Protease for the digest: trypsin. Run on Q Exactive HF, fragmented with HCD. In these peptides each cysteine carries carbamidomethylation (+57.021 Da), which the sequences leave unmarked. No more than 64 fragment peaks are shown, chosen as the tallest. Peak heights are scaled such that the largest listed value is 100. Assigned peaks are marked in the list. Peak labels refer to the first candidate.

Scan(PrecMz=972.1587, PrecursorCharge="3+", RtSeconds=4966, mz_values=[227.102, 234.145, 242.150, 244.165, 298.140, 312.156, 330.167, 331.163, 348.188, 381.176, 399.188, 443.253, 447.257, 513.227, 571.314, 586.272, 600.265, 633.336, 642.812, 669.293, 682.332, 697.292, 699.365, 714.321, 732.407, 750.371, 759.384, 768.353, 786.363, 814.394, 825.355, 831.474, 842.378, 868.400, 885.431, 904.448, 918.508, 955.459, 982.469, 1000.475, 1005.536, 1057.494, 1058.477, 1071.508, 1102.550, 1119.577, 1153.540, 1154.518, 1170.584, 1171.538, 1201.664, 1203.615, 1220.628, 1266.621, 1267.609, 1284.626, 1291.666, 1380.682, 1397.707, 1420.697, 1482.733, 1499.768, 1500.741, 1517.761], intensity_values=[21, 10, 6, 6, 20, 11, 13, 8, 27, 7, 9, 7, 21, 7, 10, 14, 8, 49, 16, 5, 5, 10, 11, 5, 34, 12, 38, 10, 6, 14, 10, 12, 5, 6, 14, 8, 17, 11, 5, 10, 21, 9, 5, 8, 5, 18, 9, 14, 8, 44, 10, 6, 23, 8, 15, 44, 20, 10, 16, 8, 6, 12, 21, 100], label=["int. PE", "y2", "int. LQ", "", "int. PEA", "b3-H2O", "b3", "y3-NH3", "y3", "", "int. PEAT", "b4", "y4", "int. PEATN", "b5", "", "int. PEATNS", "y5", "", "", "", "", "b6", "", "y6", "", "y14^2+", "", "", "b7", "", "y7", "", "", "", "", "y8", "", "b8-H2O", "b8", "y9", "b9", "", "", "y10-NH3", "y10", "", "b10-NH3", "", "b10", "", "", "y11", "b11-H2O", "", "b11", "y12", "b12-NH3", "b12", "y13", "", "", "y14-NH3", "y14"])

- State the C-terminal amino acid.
  Lysine, written K.

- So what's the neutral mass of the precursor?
  2913.454 Da, the result of (m/z minus 1.00728) times 3.

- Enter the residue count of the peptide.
  The peptide has 26 residues.

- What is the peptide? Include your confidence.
  ISELQQDWGNLLPEATNSSVVWVNSK - secure, 99%